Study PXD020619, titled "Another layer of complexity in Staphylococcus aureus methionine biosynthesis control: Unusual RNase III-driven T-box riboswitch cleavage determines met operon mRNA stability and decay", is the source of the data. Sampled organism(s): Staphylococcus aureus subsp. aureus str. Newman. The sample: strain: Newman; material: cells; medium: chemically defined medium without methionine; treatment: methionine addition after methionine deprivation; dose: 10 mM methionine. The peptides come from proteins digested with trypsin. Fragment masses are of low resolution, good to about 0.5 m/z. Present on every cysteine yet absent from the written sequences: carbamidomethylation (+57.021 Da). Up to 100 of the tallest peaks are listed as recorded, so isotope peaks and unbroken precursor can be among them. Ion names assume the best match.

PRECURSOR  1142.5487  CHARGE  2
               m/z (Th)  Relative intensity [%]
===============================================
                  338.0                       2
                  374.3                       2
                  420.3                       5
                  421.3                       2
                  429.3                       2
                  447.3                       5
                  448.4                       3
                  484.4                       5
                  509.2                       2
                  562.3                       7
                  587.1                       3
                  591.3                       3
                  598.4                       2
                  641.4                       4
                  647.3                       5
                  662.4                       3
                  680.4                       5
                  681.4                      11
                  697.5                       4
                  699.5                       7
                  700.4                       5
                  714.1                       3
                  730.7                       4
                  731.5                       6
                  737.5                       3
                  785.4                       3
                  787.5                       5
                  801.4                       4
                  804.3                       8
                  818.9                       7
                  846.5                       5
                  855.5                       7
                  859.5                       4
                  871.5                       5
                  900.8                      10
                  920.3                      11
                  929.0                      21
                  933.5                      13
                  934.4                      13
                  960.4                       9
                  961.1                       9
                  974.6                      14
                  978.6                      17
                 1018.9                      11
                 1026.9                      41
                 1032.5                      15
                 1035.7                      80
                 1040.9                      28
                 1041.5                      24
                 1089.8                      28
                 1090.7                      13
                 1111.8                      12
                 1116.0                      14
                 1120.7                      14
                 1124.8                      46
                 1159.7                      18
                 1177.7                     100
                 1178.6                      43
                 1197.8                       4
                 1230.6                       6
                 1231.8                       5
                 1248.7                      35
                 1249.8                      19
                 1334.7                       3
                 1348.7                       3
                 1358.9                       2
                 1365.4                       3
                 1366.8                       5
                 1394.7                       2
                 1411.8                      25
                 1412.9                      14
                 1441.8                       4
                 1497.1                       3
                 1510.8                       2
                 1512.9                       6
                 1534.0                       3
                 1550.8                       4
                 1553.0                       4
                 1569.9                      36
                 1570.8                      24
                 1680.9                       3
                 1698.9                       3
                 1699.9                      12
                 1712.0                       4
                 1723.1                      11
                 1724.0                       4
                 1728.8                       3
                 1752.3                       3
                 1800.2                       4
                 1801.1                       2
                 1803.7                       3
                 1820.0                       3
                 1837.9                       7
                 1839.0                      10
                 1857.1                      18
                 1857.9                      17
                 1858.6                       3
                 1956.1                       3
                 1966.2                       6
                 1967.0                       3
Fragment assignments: 447.3: y4+ | 562.3: y5+ +D | 699.5: y6+ +H | 846.5: y7+ +F | 933.5: y8+ +S | 1177.7: y10+ +PF | 1248.7: y11+ +A | 1411.8: y12+ +Y | 1512.9: y13+ +T | 1569.9: y14+ +G | 1698.9: y15+ +E | 900.8: y16++ +T | 1857.1: y17+ +G | 929.0: y17++ | 1956.1: y18+ +V | 978.6: y18++ | 1035.7: y19++ +N | 1723.1: b16+ | 1837.9: b17+ +D | 429.3: y4-H2O+ | 681.4: y6-H2O+ | 1159.7: y10-H2O+ | 1230.6: y11-H2O+ | 1394.7: y12-NH3+ | 1680.9: y15-H2O+ | 1839.0: y17-H2O+ | 920.3: y17-H2O++ | 1026.9: y19-H2O++ | 697.5: b7-H2O+ | 855.5: b9-H2O+ | 1334.7: b13-NH3+ | 1820.0: b17-H2O+ | 1178.6: y10+ isotope | 1231.8: y11-H2O+ isotope | 1249.8: y11+ isotope | 1412.9: y12+ isotope | 1570.8: y14+ isotope | 1724.0: b16+ isotope | 1857.9: y17+ isotope
Top candidate: TINVGTEGTYAPFSFHDKDGK
Reliability: 0.99
PTMs: none
Elemental formula: C102H150N26O34
Explained intensity: 60%
Backbone bonds with an ion: 15 of 20
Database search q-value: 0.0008
Protein match: Amino acid ABC transporter, amino acid-binding protein (NWMN_2313, A0A0H3KAB2)
Position in protein: 34-54
Protein's organism: Staphylococcus aureus
Residues the ladder does not order: T1-I2, P12-F13, K18-K21